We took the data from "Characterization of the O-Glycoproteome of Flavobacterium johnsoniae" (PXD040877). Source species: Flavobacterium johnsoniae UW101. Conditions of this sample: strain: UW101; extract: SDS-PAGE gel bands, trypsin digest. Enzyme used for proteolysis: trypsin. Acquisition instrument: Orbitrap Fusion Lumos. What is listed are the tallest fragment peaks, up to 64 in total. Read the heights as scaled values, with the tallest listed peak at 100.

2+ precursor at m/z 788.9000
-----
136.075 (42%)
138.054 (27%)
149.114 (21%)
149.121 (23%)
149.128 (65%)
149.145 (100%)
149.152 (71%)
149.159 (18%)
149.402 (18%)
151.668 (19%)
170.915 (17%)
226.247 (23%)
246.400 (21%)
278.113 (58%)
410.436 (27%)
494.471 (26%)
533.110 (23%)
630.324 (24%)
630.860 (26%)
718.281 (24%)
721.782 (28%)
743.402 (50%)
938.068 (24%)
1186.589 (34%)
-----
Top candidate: YNISENIITPQER
Confidence: good
Mods: none | Precursor mass error: -2.4 ppm | Matched intensity: 26% | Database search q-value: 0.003 | From protein: Uncharacterized protein (Fjoh_3636, A5FDR7) | Location: 63-75 | Measured neutral mass: 1575.785 Da
Ion assignments: 630.324 = y5, 743.402 = y6, 1186.589 = y10, 278.113 = b2, 136.075 = Imm-Y